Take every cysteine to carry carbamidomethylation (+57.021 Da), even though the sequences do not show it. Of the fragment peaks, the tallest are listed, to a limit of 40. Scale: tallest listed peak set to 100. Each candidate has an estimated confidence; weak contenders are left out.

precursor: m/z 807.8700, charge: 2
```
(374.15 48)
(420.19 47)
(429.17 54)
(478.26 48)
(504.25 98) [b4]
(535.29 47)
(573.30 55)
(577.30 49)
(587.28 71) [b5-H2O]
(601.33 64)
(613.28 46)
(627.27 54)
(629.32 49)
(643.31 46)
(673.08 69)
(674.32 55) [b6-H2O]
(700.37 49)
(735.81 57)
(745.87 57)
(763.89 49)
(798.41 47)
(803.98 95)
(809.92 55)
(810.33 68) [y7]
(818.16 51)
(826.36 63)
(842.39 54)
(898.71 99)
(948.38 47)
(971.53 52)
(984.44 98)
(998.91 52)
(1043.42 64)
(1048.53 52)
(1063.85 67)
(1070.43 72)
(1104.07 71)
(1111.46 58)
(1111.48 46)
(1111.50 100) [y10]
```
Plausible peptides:
1. DQFITSIACDTTDK - 0.60
2. something else - 0.40
Observed mass: 1613.725 Da

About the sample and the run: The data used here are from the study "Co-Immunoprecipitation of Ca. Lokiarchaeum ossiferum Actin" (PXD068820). The sample material stems from Candidatus Lokiarchaeum ossiferum. Sample details: material: formaldehyde-crosslinked cell lysate; treatment: IgG beads (control); extract: immunoprecipitation, on-bead digest. Protease: trypsin. Run on timsTOF HT.